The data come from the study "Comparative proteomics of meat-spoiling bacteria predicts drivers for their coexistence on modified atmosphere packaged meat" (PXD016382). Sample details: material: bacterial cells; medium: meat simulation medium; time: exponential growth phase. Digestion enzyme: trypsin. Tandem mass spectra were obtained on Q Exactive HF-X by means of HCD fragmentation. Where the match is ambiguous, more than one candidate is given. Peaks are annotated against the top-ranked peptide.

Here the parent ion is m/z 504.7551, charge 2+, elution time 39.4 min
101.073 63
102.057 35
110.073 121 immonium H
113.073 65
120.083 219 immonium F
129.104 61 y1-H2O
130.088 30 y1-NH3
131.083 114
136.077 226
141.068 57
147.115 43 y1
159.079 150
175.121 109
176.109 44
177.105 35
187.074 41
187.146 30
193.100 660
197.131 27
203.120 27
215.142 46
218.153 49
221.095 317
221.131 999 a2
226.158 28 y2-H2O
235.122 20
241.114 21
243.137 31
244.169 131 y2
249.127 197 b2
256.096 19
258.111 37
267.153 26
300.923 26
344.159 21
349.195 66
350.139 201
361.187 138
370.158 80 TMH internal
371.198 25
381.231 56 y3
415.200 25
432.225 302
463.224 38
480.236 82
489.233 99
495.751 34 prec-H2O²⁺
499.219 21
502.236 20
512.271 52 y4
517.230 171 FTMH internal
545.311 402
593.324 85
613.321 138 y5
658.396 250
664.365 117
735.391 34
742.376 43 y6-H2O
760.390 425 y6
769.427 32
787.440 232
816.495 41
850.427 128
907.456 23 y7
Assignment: TFFTMHPK (0.90)
Modified residues: none; Theoretical neutral mass: 1007.4899 Da; Precursor error: +5.7 ppm; Cleavages seen: 7 of 7